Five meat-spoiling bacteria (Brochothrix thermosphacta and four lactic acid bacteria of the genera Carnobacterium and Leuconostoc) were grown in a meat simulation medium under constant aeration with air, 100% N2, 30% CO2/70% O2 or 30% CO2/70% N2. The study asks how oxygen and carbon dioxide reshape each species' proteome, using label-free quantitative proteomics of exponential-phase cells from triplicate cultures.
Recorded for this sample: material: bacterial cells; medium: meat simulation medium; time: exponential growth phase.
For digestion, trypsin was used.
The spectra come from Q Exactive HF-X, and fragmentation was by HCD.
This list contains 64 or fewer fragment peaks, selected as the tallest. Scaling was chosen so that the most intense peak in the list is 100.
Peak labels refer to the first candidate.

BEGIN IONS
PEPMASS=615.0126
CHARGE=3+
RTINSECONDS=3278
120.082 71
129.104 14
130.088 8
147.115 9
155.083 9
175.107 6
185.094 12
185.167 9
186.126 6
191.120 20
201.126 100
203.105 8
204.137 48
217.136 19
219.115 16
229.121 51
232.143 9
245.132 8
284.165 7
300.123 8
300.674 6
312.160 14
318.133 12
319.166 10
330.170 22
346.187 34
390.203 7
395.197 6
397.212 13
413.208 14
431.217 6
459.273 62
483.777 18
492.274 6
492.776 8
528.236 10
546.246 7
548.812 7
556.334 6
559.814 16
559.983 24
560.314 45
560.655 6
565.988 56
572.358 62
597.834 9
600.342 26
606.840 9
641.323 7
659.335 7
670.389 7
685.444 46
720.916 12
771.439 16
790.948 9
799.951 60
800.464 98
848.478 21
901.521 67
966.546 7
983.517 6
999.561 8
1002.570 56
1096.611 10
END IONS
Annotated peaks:
120.082,Imm-F
129.104,y1-H2O
130.088,y1-NH3
147.115,y1
186.126,y2-H2O
204.137,y2
217.136,a2
245.132,b2
300.674,y6²⁺
319.166,y3
390.203,y4
397.212,PLAD internal
492.274,b9-H2O²⁺
556.334,y10²⁺
565.988,y16³⁺
600.342,y6
670.389,y12²⁺
720.916,y13²⁺
771.439,y14²⁺
790.948,y15-H2O²⁺
799.951,y15²⁺
848.478,y16²⁺
Matches: {"FPGTTLDRIEIPLADGK": 0.99}
Mods: none
Formula: C83H135N21O26
Error: +14.8 ppm
Cleavages seen: 11 of 16
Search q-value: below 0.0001
Protein match: Ribosome biogenesis GTPase YqeH (yqeH, A0AB35FXV2)
Residues: 215-231
Taxon: Leuconostoc gelidum
Neutral mass: 1842.016 Da
Probably mixed in: DLTTDLLINGR/2 at m/z 615.85, with b2 229.121, y2 232.143, b3 330.170, y3 346.187, b4 431.217, y4 459.273, b5 546.246, y5 572.358, b6 659.335, y6 685.444, y8 901.521, y9 1002.570